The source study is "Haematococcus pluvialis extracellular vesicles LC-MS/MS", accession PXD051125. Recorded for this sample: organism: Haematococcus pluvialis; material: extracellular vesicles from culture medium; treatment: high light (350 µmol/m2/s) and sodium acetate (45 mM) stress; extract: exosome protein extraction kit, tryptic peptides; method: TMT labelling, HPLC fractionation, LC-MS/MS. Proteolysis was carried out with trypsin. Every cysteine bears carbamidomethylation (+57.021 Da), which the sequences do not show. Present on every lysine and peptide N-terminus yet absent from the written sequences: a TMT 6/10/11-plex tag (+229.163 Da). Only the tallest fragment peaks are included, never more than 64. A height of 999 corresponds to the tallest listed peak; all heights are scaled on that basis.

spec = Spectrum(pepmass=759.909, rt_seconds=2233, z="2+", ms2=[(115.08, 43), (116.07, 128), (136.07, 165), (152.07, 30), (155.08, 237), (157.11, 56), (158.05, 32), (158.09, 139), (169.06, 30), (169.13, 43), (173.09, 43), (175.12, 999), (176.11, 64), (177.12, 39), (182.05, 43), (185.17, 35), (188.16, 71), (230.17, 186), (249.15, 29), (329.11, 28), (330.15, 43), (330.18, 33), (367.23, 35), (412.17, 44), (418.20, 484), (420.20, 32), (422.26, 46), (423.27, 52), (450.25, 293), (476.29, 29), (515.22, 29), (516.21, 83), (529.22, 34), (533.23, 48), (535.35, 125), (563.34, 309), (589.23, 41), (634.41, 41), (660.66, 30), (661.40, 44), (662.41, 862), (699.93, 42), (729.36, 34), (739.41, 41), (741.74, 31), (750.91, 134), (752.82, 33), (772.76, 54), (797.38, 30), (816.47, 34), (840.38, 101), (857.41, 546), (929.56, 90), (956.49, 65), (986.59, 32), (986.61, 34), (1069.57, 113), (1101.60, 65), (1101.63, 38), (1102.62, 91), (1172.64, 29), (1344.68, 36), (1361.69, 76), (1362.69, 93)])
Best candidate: GYIVPGLGDAGDR, very high
Modifications: only the fixed ones | Formula: C64[13C]4H108N17[15N]O21 | Theoretical neutral mass: 1517.8041 Da | Matched intensity: 77% | Cleavages seen: 9 of 12 | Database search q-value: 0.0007 | From protein: uracil phosphoribosyltransferase (HaLaN_09632, A0A699YTZ7) | Residues: 170-182 | Residues whose order the peaks leave open: G1-Y2, P5-G6, G11-D12
Assigned peaks:
* 136.07 = imm Y
* 155.08 = int. PG
* 157.11 = y1-H2O
* 158.09 = y1-NH3
* 175.12 = y1
* 230.17 = whole tag
* 330.15 = y3-NH3
* 418.20 = y4
* 420.20 = y9-H2O++
* 422.26 = a2
* 450.25 = b2
* 515.22 = y5-H2O
* 516.21 = y5-NH3
* 533.23 = y5
* 535.35 = a3
* 563.34 = b3
* 634.41 = a4
* 662.41 = b4
* 750.91 = precursor-H2O++
* 816.47 = b6
* 840.38 = y9-NH3
* 857.41 = y9
* 929.56 = b7
* 956.49 = y10
* 986.59 = b8
* 1069.57 = y11
* 1101.60 = b9
* 1172.64 = b10
* 1344.68 = b12